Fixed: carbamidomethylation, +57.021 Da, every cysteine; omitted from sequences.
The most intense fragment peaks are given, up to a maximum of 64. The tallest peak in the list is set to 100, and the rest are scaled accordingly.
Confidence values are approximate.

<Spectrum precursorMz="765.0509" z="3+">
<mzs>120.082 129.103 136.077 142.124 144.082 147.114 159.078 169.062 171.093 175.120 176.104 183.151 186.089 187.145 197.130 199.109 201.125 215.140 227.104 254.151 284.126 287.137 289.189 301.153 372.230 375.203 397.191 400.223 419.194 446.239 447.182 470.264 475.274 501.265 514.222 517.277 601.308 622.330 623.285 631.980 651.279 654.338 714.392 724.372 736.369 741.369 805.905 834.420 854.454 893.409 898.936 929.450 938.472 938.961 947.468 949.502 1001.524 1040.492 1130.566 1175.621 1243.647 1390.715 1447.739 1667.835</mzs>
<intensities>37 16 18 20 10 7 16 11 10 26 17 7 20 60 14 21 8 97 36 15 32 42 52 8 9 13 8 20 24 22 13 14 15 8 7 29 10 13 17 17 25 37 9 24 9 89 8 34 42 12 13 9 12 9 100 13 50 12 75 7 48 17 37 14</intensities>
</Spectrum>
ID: ITGQPEGYGFIEFISHAAAER
Conf.: near certain, 99%
Mods: none
Molecular formula: C104H153N27O32
Explained intensity: 77%
Cleavages seen: 17 of 20
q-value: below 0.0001
Residues the ladder does not order: I1-T2, G3-Q4, A19-E20
Annotated peaks:
y17^2	947.468
b2	215.140
y7	741.369
y10	1130.566
a2	187.145
y9	1001.524
y11	1243.647
y8	854.454
y2-NH3	287.137
y13	1447.739
imm. F	120.082
y6	654.338
int. PE	227.104
y15^2	834.420
int. PEG	284.126
y5	517.277
y1	175.120
int. PEGYGF	651.279
y13^2	724.372
y4	446.239
int. PE-CO	199.109
b4	400.223
int. GQ	186.089
imm. Y	136.077
y12	1390.715
int. TG	159.078
b3-H2O	254.151
y15	1667.835
b2-H2O	197.130
y3	375.203
y16^2	898.936
y11^2	622.330
y17-H2O^2	938.472
y17-NH3^2	938.961
y14^2	805.905
int. IS	201.125
y9^2	501.265

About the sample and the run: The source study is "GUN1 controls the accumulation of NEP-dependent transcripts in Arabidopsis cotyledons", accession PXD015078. organism=Arabidopsis thaliana. Conditions of this sample: strain: Col-0; genotype: wild type; material: seedlings (cotyledons); treatment: lincomycin; time: 6 days after sowing; extract: soluble protein fraction. Protein cleavage by trypsin. The spectra were recorded on Q Exactive.